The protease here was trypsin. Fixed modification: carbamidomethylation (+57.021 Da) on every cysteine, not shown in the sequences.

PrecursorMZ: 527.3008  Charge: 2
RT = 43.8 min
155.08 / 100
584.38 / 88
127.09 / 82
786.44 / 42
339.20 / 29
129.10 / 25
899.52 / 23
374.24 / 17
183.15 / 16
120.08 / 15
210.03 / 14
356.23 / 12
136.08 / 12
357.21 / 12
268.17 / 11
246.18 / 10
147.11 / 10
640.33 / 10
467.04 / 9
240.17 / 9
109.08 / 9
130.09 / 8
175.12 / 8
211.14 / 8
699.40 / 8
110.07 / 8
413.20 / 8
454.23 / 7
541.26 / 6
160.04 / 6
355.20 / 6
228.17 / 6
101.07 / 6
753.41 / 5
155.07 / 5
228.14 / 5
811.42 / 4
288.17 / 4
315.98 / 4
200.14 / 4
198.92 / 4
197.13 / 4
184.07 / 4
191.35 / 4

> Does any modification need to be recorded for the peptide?
No, nothing to report.

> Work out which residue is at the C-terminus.
K, that is, lysine.

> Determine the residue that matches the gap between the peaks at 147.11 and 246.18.
The gap amounts to 99.07; the matching residue is valine (V) at residue mass 99.07.

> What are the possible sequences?
GPLSDPIQVK, 0.99

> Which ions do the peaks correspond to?
y1 +K (147.11); y2 +V (246.18); y3 +Q (374.24); y5 +PI (584.38); y6 +D (699.40); y7 +S (786.44); y8 +L (899.52); b2 +GP (155.08); b3 +L (268.17); b4 +S (355.20); y1-H2O (129.10); y1-NH3 (130.09); y2-H2O (228.17); y3-H2O (356.23); y3-NH3 (357.21); a2 (127.09); a3 (240.17); internal PL-CO (183.15); internal QV-CO (200.14); internal PL (211.14); internal QV (228.14); internal PIQ (339.20); internal PLSD (413.20); internal DPIQ (454.23); immonium Q (101.07)

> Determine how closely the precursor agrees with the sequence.
Error in ppm: +0.4 (calculated m/z 527.3006).

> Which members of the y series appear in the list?
y1, y2, y3, y5, y6, y7 and y8.